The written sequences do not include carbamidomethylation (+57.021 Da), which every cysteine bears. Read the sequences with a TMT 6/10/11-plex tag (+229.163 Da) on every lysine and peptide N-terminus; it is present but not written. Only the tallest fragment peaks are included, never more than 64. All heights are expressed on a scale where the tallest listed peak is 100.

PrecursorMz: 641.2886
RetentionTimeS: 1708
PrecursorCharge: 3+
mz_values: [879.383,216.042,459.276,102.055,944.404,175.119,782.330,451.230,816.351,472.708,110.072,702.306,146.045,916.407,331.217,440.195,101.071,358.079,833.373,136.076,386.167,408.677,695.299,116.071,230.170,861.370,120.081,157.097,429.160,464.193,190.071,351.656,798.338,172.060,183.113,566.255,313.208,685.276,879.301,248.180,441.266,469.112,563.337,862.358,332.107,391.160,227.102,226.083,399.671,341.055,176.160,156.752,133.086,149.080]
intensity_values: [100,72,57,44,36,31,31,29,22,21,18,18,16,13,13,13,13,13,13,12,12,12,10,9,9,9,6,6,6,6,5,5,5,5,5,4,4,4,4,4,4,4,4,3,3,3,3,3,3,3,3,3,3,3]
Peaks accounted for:
Imm-Q: 101.071
Imm-E: 102.055
Imm-F: 120.081
Imm-Y: 136.076
y1: 175.119
Imm-Y(ph): 216.042
intact tag: 230.170
b1: 331.217
internal SED: 332.107
internal Y[Phospho]N: 358.079
internal PSED: 429.160
y7(2+): 440.195
b2-H2O: 441.266
y3: 451.230
b2: 459.276
y4: 566.255
b3-NH3: 685.276
y5: 695.299
b3: 702.306
y6: 782.330
b4-H2O: 798.338
b4: 816.351
y7-H2O: 861.370
y7-NH3: 862.358
y7: 879.383
a5: 916.407
b5: 944.404
ID: TQY[Phospho]NQVPSEDFER
Conf.: 99%
Alternatives: nothing close
PTMs: phosphorylation on Y3; Error: -0.9 ppm; Intensity explained: 76%; Protein's organism: Homo sapiens; Residues whose order the peaks leave open: F11-E12

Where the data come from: Species: Homo sapiens. Experimental condition: material: epithelial cells; health: HER2-positive breast cancer; extract: phosphotyrosine immunoprecipitation and IMAC phosphopeptide enrichment. Enzyme: trypsin. Instrument and fragmentation method: Q Exactive, HCD.